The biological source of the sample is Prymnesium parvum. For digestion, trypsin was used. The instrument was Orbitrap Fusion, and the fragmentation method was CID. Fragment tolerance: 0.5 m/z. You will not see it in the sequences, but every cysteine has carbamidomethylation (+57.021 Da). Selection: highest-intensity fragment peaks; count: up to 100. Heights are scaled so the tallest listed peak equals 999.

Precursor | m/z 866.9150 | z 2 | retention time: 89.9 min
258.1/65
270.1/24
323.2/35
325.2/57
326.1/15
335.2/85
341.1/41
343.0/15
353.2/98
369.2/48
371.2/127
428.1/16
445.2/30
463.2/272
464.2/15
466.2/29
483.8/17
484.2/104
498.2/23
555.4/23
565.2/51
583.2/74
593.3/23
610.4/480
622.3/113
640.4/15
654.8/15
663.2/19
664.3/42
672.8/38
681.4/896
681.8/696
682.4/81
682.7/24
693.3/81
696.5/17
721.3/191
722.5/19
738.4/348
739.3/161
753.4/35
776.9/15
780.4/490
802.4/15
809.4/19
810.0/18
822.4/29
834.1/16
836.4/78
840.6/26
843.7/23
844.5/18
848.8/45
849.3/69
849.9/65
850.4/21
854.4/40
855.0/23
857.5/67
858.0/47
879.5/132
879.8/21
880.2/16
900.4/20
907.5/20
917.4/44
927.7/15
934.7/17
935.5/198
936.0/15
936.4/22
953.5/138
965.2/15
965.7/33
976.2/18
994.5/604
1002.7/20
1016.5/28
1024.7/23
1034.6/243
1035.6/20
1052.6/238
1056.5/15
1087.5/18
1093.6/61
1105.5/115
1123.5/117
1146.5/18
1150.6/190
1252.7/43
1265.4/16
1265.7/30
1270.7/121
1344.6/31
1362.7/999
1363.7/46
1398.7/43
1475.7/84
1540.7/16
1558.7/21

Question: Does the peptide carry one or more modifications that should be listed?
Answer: No modification to report.

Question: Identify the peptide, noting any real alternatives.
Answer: EQLPDGVDVVAFQCR
How sure: firm, 99%

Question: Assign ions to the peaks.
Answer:
  1362.7 y12+
  681.4 y5+
  681.8 y12++
  994.5 y8+
  780.4 y6+
  610.4 y4+
  738.4 y13++
  463.2 y3+
  1034.6 b10-H2O+
  1052.6 b10+
  935.5 b9-H2O+
  721.3 b7-H2O+
  1150.6 y10+
  953.5 b9+
  879.5 y7+
  371.2 b3+
  1270.7 b12+
  1123.5 b11+
  1105.5 b11-H2O+
  622.3 b6-H2O+
  353.2 b3-H2O+
  335.2 y2+
  1475.7 y13+
  836.4 b8-H2O+
  583.2 b5+
  258.1 b2+
  1093.6 y9+
  858.0 precursor-H2O++
  1363.7 y12+ iso1
  1398.7 b13+
  1252.7 b12-H2O+
  664.3 y5-NH3+
  854.4 b8+
  1344.6 y12-H2O+
  445.2 y3-H2O+
  1265.7 y11+
  1024.7 a10+
  555.4 a5+
  593.3 y4-NH3+
  1558.7 b14+
  464.2 y3+ iso1

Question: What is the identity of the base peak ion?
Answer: At m/z 1362.7: y12+, corresponding to the last 12 residues (PDGVDVVAFQCR), charge 1+.